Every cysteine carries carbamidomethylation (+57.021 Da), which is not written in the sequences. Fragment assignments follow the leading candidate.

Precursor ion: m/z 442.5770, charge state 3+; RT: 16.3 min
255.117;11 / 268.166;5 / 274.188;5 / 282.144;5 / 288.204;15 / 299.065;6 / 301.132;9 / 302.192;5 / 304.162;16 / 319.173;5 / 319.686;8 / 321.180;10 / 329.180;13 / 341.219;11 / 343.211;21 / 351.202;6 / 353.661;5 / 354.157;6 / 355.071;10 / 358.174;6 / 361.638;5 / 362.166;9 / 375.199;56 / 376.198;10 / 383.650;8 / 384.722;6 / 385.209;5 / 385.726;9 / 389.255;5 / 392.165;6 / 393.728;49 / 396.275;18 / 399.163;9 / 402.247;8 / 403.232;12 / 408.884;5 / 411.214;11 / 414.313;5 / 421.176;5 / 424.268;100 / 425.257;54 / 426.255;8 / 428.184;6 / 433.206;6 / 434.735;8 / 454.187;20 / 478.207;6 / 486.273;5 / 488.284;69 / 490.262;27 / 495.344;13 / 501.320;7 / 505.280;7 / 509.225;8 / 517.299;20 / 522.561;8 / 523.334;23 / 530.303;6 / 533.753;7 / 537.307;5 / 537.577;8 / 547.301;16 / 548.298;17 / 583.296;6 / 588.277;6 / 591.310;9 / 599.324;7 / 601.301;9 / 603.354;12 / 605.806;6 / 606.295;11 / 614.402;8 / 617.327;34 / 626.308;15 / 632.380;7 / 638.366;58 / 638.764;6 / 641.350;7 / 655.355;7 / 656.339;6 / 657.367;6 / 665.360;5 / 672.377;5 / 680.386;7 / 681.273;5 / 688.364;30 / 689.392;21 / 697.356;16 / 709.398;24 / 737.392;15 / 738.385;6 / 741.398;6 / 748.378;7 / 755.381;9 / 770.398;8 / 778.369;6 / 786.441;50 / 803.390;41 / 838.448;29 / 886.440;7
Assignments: 304.16 is y2+ +ER, 375.20 is y3+ +A, 488.28 is y4+ +L, 617.33 is y5+ +E, 688.36 is y6+ +A, 803.39 is y7+ +D, 424.27 is b4+, 523.33 is b5+ +V, 638.37 is b6+ +D, 319.69 is b6++, 709.40 is b7+ +A, 838.45 is b8+ +E, 358.17 is y3-NH3+, 599.32 is y5-H2O+, 411.21 is b8-NH3++, 396.28 is a4+, 495.34 is a5+, 268.17 is internal-APV, 385.21 is internal-VVDA
Rank 1: RAPVVDAELAER (confident, 99%)
Monoisotopic mass: 1324.7099 Da
Backbone bonds with an ion: 7 of 11
Protein match: Uncharacterized protein (MXAN_4289, Q1D4F9)
Species: Myxococcus xanthus
Precursor neutral mass: 1324.709 Da
Order not fixed by the main ion series: R1-V4, E11-R12

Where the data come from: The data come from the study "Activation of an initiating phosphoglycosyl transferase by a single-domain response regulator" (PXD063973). The sample was taken from Myxococcus xanthus DK 1622. Sample details: strain: DK1622 background; material: cells. Protease for the digest: trypsin. Fragmentation: HCD; instrument: Orbitrap Exploris 480.